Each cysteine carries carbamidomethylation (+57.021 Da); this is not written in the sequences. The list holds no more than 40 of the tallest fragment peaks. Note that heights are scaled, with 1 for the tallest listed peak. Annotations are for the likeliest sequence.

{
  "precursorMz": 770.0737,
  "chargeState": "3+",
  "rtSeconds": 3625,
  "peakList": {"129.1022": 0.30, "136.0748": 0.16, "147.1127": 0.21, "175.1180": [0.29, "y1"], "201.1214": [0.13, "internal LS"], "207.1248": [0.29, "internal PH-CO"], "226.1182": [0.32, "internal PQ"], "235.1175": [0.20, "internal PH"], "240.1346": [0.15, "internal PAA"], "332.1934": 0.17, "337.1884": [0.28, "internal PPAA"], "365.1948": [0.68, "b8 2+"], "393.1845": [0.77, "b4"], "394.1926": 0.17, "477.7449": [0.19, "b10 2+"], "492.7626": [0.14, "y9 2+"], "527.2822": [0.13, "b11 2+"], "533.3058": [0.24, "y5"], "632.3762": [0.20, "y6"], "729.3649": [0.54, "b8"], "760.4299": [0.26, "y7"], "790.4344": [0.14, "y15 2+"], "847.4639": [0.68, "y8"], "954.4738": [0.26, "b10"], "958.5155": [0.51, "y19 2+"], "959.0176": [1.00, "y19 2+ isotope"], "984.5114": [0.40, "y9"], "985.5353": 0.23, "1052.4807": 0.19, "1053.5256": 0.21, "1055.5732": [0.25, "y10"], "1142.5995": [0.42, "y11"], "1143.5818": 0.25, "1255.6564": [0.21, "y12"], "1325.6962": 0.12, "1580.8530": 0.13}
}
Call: TGPHPPAAPQVLSAHSQVATVSR (secure)
Modified residues: none; Calculated monoisotopic mass: 2307.2084 Da; Intensity explained: 80%; Bond coverage: 12 of 22; Source protein: PDZ and LIM domain 5 (Pdlim5, A0A8I6ADM7); Neutral mass: 2307.199 Da; Order not shown by the fragments: T1-H4, P5-A8, P9-Q10, A19-S22

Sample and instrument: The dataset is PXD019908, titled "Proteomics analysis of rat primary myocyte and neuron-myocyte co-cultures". Source organism: Rattus norvegicus. Enzymatic digestion was performed using trypsin. Mass spectrometer: Q Exactive.